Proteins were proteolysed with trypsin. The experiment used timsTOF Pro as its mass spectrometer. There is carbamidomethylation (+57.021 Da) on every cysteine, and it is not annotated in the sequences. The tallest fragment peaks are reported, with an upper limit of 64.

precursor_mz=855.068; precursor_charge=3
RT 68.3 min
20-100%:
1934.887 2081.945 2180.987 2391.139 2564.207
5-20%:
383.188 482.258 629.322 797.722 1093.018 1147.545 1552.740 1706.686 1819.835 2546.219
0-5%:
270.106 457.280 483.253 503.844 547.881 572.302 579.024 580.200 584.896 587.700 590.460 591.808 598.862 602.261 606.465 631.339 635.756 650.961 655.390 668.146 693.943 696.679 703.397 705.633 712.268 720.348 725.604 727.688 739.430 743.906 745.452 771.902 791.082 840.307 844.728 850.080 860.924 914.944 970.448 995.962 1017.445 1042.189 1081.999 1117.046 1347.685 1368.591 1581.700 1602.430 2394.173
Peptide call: GDPIVFDTDEQPRFGCTPEALAK
ID confidence: 90%
Mods: only the fixed ones
Molecular formula: C112H171N29O38S
Calculated mass: 2562.2061 Da
Explained intensity: 60%
Bonds covered: 6 of 22
Marked peaks:
b3 270.106
b4 383.188
b5 482.258
int. PIVFD 572.302
b6 629.322
y21+++ 797.722
y19-H2O++ 1081.999
y20++ 1147.545
y16 1819.835
y17 1934.887
y18 2081.945
y19 2180.987
y21 2391.139